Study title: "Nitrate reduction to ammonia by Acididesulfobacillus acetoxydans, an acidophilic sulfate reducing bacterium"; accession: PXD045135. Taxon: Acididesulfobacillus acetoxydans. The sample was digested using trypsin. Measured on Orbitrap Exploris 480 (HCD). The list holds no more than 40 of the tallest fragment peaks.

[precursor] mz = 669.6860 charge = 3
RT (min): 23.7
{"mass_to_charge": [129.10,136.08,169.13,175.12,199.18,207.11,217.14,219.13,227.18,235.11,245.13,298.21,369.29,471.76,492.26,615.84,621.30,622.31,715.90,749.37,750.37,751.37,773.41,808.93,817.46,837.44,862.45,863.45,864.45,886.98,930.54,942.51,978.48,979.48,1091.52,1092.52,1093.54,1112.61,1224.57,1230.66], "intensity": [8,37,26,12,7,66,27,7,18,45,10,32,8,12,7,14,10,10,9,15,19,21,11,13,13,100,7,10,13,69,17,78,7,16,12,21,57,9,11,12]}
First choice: AYVGADSLHYLSQEGLKR
Confidence: 99%
Modifications: none
Precursor error: +7.0 ppm
Intensity explained: 47%
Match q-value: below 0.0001
Species: Acididesulfobacillus acetoxydans
Order taken from the database: A1-Y2, S7-L8, H9-Y10, S12-K17
Assignments: 136.08 (imm Y) | 175.12 (y1) | 207.11 (a2) | 235.11 (b2) | 615.84 (y10++) | 715.90 (y12++) | 773.41 (y13++) | 808.93 (y14++) | 817.46 (y7) | 837.44 (y15++) | 886.98 (y16++) | 930.54 (y8) | 1230.66 (y10)
Further peaks fit a co-eluting peptide: LMNDLQESVMR (2+, m/z 668.33): 245.13 (b2) | 492.26 (y4) | 621.30 (y5) | 749.37 (y6) | 862.45 (y7) | 1091.52 (y9)